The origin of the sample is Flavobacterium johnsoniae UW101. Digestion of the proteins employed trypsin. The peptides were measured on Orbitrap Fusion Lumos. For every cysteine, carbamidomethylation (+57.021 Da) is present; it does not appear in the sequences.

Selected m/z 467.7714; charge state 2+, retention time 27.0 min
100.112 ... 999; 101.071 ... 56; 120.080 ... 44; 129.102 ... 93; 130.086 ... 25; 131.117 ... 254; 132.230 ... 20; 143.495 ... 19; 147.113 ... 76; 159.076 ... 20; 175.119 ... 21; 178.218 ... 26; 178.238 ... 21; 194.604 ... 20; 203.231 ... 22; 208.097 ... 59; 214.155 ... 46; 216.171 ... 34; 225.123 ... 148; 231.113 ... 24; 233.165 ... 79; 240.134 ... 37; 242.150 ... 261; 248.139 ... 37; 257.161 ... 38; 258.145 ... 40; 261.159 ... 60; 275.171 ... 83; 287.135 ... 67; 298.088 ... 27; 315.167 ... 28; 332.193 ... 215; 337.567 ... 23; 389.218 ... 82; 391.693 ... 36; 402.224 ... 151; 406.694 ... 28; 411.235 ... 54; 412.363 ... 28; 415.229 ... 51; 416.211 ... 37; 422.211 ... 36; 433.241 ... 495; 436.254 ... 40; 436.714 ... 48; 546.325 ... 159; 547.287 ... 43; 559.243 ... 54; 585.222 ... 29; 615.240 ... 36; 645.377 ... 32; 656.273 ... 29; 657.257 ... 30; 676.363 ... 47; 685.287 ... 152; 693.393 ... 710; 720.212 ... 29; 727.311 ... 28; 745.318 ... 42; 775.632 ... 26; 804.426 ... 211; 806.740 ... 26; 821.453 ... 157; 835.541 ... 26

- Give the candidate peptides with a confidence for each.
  {"IQFITGQK": "confident"}

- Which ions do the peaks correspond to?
  imm(Q)	101.071
imm(F)	120.080
y1-H2O	129.102
y1-NH3	130.086
y1	147.113
internal TG	159.076
a2	214.155
b2-NH3	225.123
internal FI-CO	233.165
b2	242.150
y2-H2O	257.161
y2-NH3	258.145
internal FI	261.159
y2	275.171
internal TGQ	287.135
y3-NH3	315.167
y3	332.193
b3	389.218
y7-H2O^2+	402.224
y4-H2O	415.229
y4-NH3	416.211
y4	433.241
y5	546.325
y6-NH3	676.363
y6	693.393
y7-NH3	804.426
y7	821.453

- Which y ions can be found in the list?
  y1, y2, y3, y4, y5, y6 and y7.

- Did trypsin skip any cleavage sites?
  No missed sites.

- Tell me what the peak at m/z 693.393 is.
  The ion observed at m/z 693.393 is y6. It represents the last 6 residues (FITGQK), charge 1+.